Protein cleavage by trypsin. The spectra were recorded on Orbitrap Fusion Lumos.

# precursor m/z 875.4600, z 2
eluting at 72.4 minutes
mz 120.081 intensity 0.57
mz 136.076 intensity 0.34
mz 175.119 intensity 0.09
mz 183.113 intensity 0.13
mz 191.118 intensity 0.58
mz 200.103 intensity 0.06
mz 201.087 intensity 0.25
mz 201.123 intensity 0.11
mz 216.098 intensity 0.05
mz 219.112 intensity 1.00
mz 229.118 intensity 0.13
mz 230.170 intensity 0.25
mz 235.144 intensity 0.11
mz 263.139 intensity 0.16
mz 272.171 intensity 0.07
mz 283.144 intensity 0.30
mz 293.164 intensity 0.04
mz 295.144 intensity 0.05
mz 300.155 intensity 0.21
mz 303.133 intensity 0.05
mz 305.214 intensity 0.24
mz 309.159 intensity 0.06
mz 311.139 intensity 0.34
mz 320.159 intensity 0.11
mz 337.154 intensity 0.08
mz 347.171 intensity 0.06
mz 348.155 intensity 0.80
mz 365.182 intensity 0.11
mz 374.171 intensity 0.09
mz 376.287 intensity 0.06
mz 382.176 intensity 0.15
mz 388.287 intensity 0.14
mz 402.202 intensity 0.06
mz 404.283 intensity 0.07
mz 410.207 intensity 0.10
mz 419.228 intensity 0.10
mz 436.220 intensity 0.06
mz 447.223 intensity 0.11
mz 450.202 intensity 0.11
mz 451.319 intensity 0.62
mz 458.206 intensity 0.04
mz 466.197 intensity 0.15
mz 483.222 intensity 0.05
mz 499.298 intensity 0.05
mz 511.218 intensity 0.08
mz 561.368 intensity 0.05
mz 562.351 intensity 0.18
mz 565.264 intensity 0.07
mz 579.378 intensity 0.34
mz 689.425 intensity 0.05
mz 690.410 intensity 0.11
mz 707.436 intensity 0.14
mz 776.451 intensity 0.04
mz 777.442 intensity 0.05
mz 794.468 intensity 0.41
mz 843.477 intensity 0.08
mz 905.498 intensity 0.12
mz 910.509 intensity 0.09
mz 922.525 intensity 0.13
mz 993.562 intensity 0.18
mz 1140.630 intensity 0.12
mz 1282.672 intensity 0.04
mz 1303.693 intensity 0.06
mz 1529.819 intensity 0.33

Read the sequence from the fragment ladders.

The precursor sits at m/z 875.4600 with charge 2+, so the neutral mass is 1748.905 Da.

We read the y series from the C-terminus, starting from water plus a proton (19.018):
y1 451.319: +432.301 = K(+304.21)
y2 579.378: +128.059 = Q
y3 707.436: +128.058 = Q
y4 794.468: +87.032 = S
y5 922.525: +128.057 = Q
y6 993.562: +71.037 = A
y7 1140.630: +147.068 = F
y8 1303.693: +163.063 = Y
Beyond the last y ion, up to the whole peptide (MH+): 446.22 = a stretch of undetermined residues

b ladder as read from the N-terminus, with a proton (1.007) as the base:
b2 219.112: +218.105 = perhaps A + F (order unknown)
b3 348.155: +129.043 = E
b4 447.223: +99.068 = V

That gives <gap 218.105>EVYFAQSQQK[TMTpro]; these steps do not settle the rest.

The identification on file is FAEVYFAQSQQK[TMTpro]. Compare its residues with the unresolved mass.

- FA: calculated 218.106, observed 218.105
The peptide's calculated mass is 1748.906 Da.

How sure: 0.99
Interpreted peaks: y1 at 451.319 | y2 at 579.378 | y3 at 707.436 | y4 at 794.468 | y5 at 922.525 | y6 at 993.562 | y7 at 1140.630 | y8 at 1303.693 | b2 at 219.112 | b3 at 348.155 | b4 at 447.223 | y2-H2O at 561.368 | y2-NH3 at 562.351 | y3-H2O at 689.425 | y3-NH3 at 690.410 | y4-H2O at 776.451 | y4-NH3 at 777.442 | y5-NH3 at 905.498 | a2 at 191.118 | a3 at 320.159 | a4 at 419.228 | AQ internal at 200.103 | AE internal at 201.087 | EV-CO internal at 201.123 | QS internal at 216.098 | EV internal at 229.118 | VY-CO internal at 235.144 | VY internal at 263.139 | YF-CO internal at 283.144 | AEV internal at 300.155 | YF internal at 311.139 | FAQ internal at 347.171 | YFA internal at 382.176 | VYF internal at 410.207 | imm F at 120.081 | imm Y at 136.076 | cleaved tag at 305.214